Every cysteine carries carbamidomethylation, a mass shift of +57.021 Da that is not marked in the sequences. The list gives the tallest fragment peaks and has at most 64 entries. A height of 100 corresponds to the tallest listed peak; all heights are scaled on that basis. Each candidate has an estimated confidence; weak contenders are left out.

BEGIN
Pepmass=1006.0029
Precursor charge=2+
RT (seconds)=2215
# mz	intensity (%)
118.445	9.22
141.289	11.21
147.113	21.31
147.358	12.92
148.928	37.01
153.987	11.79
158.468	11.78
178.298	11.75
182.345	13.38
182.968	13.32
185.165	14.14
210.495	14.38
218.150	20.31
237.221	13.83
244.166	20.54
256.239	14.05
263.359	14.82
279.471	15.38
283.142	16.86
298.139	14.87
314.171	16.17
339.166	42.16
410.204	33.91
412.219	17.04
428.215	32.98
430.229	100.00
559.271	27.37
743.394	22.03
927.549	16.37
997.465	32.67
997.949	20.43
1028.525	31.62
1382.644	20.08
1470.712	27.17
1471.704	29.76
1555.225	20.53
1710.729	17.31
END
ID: EVQALAQNEGVEAIEPDAK
Confidence in the match: probable
Monoisotopic mass: 2009.9906 Da
Error: +0.3 ppm
Intensity explained: 54%
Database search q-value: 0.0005
Observed mass: 2009.991 Da
Order not shown by the fragments: E1-A4, A6-E9, G10-E12, A13-I14, P16-D17
Assignments:
147.113: y1 +K
218.150: y2 +A
430.229: y4 +PD
559.271: y5 +E
743.394: y7 +AI
1028.525: y10 +GVE
1470.712: y14
428.215: b4
412.219: y4-H2O
1382.644: y13-NH3
339.166: b3-H2O
410.204: b4-H2O
314.171: internal EAI
1471.704: y14 iso1

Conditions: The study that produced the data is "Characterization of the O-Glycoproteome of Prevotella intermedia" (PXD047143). The origin of the sample is Prevotella intermedia ATCC 25611 = DSM 20706. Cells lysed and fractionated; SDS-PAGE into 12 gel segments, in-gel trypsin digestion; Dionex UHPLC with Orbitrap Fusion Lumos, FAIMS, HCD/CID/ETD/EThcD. Experimental condition: strain: ATCC 25611. Enzyme used for proteolysis: trypsin. The experiment used Orbitrap Fusion Lumos as its mass spectrometer.